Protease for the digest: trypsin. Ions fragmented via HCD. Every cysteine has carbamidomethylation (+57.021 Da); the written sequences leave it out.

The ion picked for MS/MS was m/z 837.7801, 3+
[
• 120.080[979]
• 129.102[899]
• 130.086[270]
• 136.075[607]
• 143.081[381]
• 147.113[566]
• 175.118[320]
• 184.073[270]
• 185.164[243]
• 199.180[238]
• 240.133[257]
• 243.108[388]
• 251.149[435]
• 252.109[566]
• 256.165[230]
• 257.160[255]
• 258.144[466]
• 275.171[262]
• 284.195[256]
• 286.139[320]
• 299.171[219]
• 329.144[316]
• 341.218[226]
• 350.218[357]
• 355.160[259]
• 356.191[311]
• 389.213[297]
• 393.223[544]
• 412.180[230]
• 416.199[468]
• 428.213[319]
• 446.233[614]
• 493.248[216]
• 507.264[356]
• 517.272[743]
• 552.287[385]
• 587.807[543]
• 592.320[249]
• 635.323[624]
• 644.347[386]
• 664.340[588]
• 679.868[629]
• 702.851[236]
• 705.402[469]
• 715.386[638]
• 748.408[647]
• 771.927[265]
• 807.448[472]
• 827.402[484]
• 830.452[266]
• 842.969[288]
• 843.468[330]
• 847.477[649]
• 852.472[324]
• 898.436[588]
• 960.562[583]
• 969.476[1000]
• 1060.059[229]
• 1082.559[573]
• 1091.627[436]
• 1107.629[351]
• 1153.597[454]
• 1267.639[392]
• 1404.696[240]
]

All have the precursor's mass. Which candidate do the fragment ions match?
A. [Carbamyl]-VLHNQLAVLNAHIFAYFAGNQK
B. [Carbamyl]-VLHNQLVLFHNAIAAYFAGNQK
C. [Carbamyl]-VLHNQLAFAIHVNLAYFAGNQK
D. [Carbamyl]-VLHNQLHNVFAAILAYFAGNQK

[Carbamyl]-VLHNQLVLFHNAIAAYFAGNQK, listed as B. b and y ions matched: 17 for A, 29 for B, 18 for C and 17 for D.

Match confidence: 0.99
Peak labels:
* 120.080 = imm(F)
* 129.102 = y1-H2O+
* 130.086 = y1-NH3+
* 136.075 = imm(Y)
* 143.081 = b1+
* 147.113 = y1+
* 243.108 = NQ internal
* 251.149 = LH internal
* 252.109 = HN internal
* 256.165 = b2+
* 257.160 = y2-H2O+
* 258.144 = y2-NH3+
* 275.171 = y2+
* 299.171 = NAI internal
* 341.218 = QLV internal
* 356.191 = NQL internal
* 389.213 = y3+
* 393.223 = b3+
* 446.233 = y4+
* 493.248 = LHNQ internal
* 507.264 = b4+
* 517.272 = y5+
* 635.323 = b5+
* 664.340 = y6+
* 679.868 = b11++
* 702.851 = y13++
* 715.386 = b12++
* 748.408 = b6+
* 771.927 = b13++
* 807.448 = b14++
* 827.402 = y7+
* 830.452 = b7-NH3+
* 842.969 = b15++
* 843.468 = b15++ iso1
* 847.477 = b7+
* 898.436 = y8+
* 960.562 = b8+
* 969.476 = y9+
* 1060.059 = y19++
* 1082.559 = y10+
* 1107.629 = b9+
* 1153.597 = y11+
* 1267.639 = y12+
* 1404.696 = y13+